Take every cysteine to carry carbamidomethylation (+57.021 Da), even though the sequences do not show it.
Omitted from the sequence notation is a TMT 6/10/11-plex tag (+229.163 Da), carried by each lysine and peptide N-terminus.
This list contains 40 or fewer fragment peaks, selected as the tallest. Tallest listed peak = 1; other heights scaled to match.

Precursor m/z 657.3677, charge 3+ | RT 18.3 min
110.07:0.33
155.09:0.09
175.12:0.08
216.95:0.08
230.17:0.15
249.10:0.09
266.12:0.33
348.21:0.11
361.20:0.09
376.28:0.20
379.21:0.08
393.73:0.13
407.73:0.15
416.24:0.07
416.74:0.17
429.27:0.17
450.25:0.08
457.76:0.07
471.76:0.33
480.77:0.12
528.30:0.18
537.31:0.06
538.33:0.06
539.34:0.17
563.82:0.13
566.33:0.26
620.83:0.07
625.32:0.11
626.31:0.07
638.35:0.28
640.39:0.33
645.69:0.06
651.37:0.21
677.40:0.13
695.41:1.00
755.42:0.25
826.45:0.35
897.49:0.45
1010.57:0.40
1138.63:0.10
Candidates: unidentified

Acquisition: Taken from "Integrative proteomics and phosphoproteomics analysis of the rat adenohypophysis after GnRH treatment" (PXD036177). The sample was sourced from Rattus norvegicus. The sample: material: adenohypophysis; multiplexed conditions: negative control and GnRH (gonadorelin) treated. Protease for the digest: trypsin. Acquisition: HCD on Q Exactive HF.